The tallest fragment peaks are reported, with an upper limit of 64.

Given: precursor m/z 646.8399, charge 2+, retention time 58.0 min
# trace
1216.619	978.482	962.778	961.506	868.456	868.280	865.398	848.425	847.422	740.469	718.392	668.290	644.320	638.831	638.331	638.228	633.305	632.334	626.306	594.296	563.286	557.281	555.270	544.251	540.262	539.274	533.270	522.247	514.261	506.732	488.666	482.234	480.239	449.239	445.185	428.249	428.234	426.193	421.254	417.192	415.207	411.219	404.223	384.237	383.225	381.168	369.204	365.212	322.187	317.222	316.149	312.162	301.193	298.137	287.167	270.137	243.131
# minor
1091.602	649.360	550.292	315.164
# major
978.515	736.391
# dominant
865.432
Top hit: SNLLESVEVFR
Probability correct: 0.99
Formula: C57H93N15O19 | Mass error: -9.3 ppm | Explained intensity: 80% | Observed mass: 1291.665 Da
Peak labels:
865.432,y7+
736.391,y6+
978.515,y8+
315.164,b3+
649.360,y5+
550.292,y4+
1091.602,y9+
847.422,y7-H2O+
421.254,y3+
557.281,b5+
322.187,y2+
428.249,b4+
411.219,b4-NH3+
404.223,y3-NH3+
287.167,a3+
539.274,b5-H2O+
298.137,b3-NH3+
316.149,internal-ESV
626.306,b6-H2O+
632.334,y5-NH3+
243.131,internal-LE
718.392,y6-H2O+
540.262,b5-NH3+
533.270,y4-NH3+
638.331,p-NH3++
644.320,b6+

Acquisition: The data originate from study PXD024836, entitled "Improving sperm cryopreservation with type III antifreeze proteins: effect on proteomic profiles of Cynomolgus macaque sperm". The sample: organism: Macaca fascicularis; material: sperm. The digest was prepared with trypsin. The peptides were measured on timsTOF Pro.